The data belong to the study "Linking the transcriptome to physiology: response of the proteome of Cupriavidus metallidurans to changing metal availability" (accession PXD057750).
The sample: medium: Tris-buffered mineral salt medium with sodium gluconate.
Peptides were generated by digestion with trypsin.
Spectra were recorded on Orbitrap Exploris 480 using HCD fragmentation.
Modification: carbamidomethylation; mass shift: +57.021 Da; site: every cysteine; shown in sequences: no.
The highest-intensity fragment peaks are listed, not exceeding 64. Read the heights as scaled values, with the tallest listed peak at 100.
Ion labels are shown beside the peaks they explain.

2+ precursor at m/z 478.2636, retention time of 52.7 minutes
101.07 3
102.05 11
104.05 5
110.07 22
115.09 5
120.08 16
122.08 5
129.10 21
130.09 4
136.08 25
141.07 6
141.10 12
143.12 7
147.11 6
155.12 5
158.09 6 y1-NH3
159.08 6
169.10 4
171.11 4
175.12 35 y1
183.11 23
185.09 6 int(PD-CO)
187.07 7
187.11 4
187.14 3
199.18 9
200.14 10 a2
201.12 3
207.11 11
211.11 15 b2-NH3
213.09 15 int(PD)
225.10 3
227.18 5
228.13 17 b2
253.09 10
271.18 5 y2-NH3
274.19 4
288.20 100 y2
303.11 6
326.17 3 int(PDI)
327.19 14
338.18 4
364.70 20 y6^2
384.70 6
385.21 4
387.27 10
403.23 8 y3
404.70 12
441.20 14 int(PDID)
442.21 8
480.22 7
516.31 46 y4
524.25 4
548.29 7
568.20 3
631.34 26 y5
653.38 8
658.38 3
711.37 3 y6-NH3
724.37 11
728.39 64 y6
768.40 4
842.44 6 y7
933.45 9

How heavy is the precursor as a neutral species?
954.513 Da [(m/z − 1.00728) × 2].

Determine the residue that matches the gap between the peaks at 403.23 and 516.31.
Between the peaks lies a gap of 113.08, matching leucine or isoleucine (L/I), for which the residue mass is 113.08.

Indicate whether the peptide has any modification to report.
No modification to report.

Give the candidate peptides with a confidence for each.
INPDIDIR [99%]

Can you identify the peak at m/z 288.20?
The identity of the m/z 288.20 peak is y2: the last 2 residues (IR), charge 1+.

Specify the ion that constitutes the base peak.
The peak at m/z 288.20 comes from y2, that is, the last 2 residues (IR), charge 1+.

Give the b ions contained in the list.
b2.